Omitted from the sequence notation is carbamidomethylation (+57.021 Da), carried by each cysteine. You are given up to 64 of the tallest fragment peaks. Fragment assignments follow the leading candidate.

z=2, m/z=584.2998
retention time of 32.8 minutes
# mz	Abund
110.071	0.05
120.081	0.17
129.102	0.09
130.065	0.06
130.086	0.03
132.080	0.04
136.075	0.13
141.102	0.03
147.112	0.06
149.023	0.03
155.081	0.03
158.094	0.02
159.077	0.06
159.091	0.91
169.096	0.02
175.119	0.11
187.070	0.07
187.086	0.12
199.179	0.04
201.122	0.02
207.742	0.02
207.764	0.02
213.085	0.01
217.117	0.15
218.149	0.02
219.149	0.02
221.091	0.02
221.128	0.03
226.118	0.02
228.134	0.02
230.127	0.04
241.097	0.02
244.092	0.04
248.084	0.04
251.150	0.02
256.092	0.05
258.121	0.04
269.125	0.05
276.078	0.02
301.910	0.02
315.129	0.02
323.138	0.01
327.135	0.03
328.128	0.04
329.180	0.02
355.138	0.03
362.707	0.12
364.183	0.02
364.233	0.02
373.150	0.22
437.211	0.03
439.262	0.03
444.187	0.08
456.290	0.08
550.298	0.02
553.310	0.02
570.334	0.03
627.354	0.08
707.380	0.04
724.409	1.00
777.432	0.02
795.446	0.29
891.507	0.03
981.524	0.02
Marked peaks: 141.102 internal AP-CO, 155.081 internal PG, 158.094 y1-NH3, 159.077 a2, 159.091 imm W, 169.096 internal AP, 175.119 y1, 187.070 b2, 226.118 internal APG, 230.127 internal AW-CO, 258.121 internal AW, 269.125 internal PGN, 355.138 b3-H2O, 362.707 y7^2, 373.150 b3, 437.211 internal PGNPA, 439.262 y4-NH3, 444.187 b4, 456.290 y4, 550.298 internal PGNPAL, 553.310 y5-NH3, 570.334 y5, 627.354 y6, 707.380 y7-NH3, 724.409 y7, 795.446 y8, 981.524 y9
First choice: DAWAPGNPALR (confidence 99%)
Theoretical neutral mass: 1166.5833 Da
Precursor error: +1.5 ppm
Bond coverage: 7 of 10
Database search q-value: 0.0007
Neutral mass: 1166.585 Da

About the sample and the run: Digested with trypsin. Mass spectrometer: Q Exactive. Fragmentation method: HCD.